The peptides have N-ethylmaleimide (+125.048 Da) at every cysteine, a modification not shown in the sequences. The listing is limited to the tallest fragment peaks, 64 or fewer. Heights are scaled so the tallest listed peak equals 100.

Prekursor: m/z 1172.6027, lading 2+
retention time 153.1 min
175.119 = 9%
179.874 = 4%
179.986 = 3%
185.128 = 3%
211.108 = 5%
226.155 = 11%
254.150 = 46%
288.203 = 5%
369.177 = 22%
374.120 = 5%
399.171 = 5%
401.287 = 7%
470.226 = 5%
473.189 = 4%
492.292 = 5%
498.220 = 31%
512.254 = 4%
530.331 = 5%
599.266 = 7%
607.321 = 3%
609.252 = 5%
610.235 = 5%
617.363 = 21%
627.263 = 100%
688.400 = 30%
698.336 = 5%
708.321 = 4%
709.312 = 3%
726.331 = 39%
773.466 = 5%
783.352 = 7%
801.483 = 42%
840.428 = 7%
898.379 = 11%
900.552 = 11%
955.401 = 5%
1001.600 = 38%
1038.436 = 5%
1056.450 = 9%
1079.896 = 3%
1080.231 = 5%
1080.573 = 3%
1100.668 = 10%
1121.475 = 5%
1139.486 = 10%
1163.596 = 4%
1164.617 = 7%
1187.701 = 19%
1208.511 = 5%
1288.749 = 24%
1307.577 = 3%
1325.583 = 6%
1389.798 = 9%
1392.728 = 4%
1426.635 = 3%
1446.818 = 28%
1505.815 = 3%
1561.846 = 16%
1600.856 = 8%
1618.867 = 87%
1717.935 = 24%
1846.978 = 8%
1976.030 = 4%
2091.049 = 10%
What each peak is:
175.119 → y(1) +R
288.203 → y(2) +L
401.287 → y(3) +L
530.331 → y(4) +E
617.363 → y(5) +S
688.400 → y(6) +A
801.483 → y(7) +L
900.552 → y(8) +V
1001.600 → y(9) +T
1100.668 → y(10) +V
1187.701 → y(11) +S
1288.749 → y(12) +T
1389.798 → y(13) +T
1446.818 → y(14) +G
1561.846 → y(15) +D
1618.867 → y(16) +G
1717.935 → y(17) +V
1846.978 → y(18) +E
1976.030 → y(19) +E
2091.049 → y(20) +D
254.150 → b(2) +(+26)-VQ
369.177 → b(3) +D
498.220 → b(4) +E
627.263 → b(5) +E
726.331 → b(6) +V
783.352 → b(7) +G
898.379 → b(8) +D
955.401 → b(9) +G
1056.450 → b(10) +T
1600.856 → y(16)-H2O
609.252 → b(5)-H2O
610.235 → b(5)-NH3
708.321 → b(6)-H2O
709.312 → b(6)-NH3
1038.436 → b(10)-H2O
1139.486 → b(11)-H2O
1325.583 → b(13)-H2O
1426.635 → b(14)-H2O
226.155 → a(2)
470.226 → a(4)
599.266 → a(5)
698.336 → a(6)
1163.596 → precursor-H2O++
185.128 → int. LA
374.120 → int. DEE
473.189 → int. DEEV
Possible peptides:
1) (+26)-VQDEEVGDGTTSVTVLASELLR (more likely than not, 70%)
Observed mass: 2343.191 Da

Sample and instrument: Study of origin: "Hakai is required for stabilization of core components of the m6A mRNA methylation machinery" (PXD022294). Organism of origin: Drosophila melanogaster. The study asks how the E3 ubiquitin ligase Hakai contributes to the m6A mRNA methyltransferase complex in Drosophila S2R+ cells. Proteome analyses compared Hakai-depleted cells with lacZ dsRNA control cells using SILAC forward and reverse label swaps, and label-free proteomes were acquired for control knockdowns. The sample: strain: S2R+; material: cells; silac mix: Hakai knockdown (heavy) vs lacZ control knockdown (light), forward. Protein cleavage by trypsin. MS instrument: Q Exactive Plus | fragmentation: HCD.